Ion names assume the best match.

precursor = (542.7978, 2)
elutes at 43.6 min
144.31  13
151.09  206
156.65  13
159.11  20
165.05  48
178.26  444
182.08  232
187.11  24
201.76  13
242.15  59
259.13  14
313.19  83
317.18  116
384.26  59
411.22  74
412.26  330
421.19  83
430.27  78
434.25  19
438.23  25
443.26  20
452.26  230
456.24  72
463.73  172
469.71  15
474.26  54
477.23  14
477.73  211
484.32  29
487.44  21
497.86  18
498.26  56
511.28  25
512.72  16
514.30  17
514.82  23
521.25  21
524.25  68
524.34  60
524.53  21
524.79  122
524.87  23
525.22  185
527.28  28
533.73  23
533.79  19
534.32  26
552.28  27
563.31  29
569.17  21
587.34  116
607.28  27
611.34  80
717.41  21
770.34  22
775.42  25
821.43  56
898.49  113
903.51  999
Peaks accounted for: 182.08 = y(1), 498.26 = y(4), 611.34 = y(5), 898.49 = y(8), 187.11 = b(2), 474.26 = b(5), 587.34 = b(6), 775.42 = b(8), 903.51 = b(9), 452.26 = b(9)^2, 456.24 = b(5)-H2O, 443.26 = b(9)-H2O^2, 159.11 = a(2), 317.18 = internal-TSK, 430.27 = internal-LTSK
Best candidate: SVSTVLTSKY (prob. 99%)
Molecular formula: C48H81N11O17; Error: -0.1 ppm; Matched intensity: 44%; Bond coverage: 5 of 9; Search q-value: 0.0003; Source protein: Hemoglobin subunit alpha (HBA1, P69905); Location: 132-141; Order not shown by the fragments: S1-V2, S3-V5, T7-S8

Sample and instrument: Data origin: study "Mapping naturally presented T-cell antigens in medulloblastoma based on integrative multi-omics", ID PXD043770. Species: Homo sapiens. Recorded for this sample: material: brain tumor tissue; clinical group: medulloblastoma; extract: HLA class I immunoprecipitation (W6/32). A protease was not used on the sample before the peptides were measured. Instrument = Orbitrap Fusion Lumos; fragmentation = CID.